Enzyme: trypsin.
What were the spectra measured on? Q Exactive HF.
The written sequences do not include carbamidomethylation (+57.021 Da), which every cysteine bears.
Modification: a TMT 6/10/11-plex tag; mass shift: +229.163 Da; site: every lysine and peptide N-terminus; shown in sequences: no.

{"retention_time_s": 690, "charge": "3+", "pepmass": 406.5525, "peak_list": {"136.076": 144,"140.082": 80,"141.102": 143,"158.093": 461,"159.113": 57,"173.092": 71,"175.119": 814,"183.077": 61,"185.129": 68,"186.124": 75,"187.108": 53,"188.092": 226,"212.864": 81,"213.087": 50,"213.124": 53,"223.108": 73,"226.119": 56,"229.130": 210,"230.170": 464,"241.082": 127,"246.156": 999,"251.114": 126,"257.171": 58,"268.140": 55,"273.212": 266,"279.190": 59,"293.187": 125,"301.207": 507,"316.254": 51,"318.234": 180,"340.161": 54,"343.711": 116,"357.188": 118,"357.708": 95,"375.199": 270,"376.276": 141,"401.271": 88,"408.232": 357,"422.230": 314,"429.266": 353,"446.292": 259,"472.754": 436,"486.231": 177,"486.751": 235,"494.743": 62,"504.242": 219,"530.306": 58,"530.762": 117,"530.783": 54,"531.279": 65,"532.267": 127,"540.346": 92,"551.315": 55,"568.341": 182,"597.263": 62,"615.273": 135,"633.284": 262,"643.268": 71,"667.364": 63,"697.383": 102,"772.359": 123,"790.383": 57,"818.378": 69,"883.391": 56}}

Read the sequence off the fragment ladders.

With m/z 406.5525 and charge 3+, the precursor has a neutral mass of 1216.636 Da.

y series, read from the C-terminus, beginning at water plus a proton (19.018):
y1 175.119: +156.101 = R
y2 246.156: +71.037 = A
y3 375.199: +129.043 = E
y4 504.242: +129.043 = E
y5 633.284: +129.042 = E
Delta mass, final y ion to intact peptide (MH+): 584.36 = a stretch of undetermined residues

b ions in order from the N-terminus, measured from a proton (1.007):
b1 301.207: +300.200 = A with the terminal +229.16
b2 429.266: +128.059 = Q

The complement of y 633.284 lies 156.10 from b 429.266: R

Peptide: AQREEEAR | calculated mass: 1216.636 Da.

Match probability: 99%
Labelled peaks: y2 = 246.16, y1 = 175.12, b1 = 301.21, tag ion = 230.17, y1-NH3 = 158.09, b2 = 429.27, b5^2 = 422.23, y3 = 375.20, a1 = 273.21, y5 = 633.28, b6^2 = 486.75, y4 = 504.24, y2-NH3 = 229.13, b3-NH3 = 568.34, y4-H2O = 486.23, y5-H2O = 615.27, b3^2 = 293.19, y6-NH3 = 772.36, y3-H2O = 357.19, b4-NH3 = 697.38, b4^2 = 357.71, a2 = 401.27